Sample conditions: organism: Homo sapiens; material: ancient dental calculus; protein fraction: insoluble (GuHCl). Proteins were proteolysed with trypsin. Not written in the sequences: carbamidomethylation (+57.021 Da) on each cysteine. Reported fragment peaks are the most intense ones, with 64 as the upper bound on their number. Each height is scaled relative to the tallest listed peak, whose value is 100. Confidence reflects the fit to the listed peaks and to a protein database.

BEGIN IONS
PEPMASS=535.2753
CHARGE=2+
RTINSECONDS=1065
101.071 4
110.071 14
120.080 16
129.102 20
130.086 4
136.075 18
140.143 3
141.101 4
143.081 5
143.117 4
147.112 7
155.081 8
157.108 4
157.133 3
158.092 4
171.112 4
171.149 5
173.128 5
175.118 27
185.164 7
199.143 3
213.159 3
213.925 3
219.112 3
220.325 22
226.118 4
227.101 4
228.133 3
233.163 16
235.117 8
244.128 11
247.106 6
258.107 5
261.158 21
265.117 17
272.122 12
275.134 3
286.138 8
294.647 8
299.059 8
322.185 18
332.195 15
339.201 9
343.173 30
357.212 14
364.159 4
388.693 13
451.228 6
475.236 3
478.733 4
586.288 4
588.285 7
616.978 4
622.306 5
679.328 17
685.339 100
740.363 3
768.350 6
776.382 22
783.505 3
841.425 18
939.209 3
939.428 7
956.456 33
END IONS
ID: IDGVPHEFR
Reliability: firm
Modified residues: none
Calculated monoisotopic mass: 1068.5352 Da
Error: +0.8 ppm
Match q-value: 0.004
Order not shown by the fragments: none
Ions assigned: y5 685.339, y8 956.456, y5^2 343.173, y1 175.118, y7 841.425, y2 322.185, imm F 120.080, imm H 110.071, int. DGV 272.122, int. PH 235.117, y4^2 294.647, b3 286.138, y4 588.285, y8-NH3 939.428, y3 451.228, y1-NH3 158.092, y8^2 478.733, int. PHE 364.159, y1-H2O 157.108